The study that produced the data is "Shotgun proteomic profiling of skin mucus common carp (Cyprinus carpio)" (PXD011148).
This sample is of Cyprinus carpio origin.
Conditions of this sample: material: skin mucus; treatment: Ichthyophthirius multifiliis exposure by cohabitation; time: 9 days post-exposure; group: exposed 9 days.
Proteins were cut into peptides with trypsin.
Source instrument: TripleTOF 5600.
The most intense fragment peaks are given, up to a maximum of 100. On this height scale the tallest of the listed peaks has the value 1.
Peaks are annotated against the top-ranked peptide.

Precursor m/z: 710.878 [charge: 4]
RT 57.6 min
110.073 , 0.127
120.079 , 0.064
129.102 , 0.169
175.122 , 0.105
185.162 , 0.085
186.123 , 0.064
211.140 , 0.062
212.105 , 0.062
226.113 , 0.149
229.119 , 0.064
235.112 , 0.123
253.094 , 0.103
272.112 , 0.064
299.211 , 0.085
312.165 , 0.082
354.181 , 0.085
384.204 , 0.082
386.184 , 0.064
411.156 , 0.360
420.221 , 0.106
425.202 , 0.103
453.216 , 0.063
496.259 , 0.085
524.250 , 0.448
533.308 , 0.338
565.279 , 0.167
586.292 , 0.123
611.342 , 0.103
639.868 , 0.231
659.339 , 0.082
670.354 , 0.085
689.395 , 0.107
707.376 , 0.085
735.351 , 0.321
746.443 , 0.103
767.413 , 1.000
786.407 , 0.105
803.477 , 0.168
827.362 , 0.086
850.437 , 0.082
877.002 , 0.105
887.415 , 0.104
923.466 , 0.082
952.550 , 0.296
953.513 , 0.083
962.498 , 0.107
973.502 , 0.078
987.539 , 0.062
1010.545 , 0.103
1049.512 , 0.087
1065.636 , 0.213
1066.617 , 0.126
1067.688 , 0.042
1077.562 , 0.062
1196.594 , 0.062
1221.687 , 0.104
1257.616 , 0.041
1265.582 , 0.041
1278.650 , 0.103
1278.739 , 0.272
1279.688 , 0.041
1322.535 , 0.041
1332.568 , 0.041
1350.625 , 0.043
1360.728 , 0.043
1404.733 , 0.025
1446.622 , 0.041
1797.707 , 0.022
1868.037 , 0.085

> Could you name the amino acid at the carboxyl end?
R, arginine.

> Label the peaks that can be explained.
175.122 -> y1 | 420.221 -> y4 | 533.308 -> y5 | 670.354 -> y6 | 767.413 -> y7 | 952.550 -> y9 | 1065.636 -> y10 | 1221.687 -> y12 | 1278.739 -> y13 | 639.868 -> y13++ | 689.395 -> y14++ | 803.477 -> y16++ | 877.002 -> y17++ | 411.156 -> b4 | 524.250 -> b5 | 735.351 -> b8 | 1350.625 -> b13 | 973.502 -> b20++ | 1077.562 -> b22-NH3++ | 496.259 -> a5 | 186.123 -> int. GK | 212.105 -> int. PGG | 229.119 -> int. DI | 253.094 -> int. HD | 299.211 -> int. LGK | 354.181 -> int. PQQ | 453.216 -> int. SHDI | 565.279 -> int. PGGPQQ | 110.073 -> imm H | 120.079 -> imm F

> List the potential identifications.
ASHDIPGGPQQFDLVGGVLGKPHITSGR
Confidence: 0.99

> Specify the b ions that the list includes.
b4, b5, b8, b13 and b20.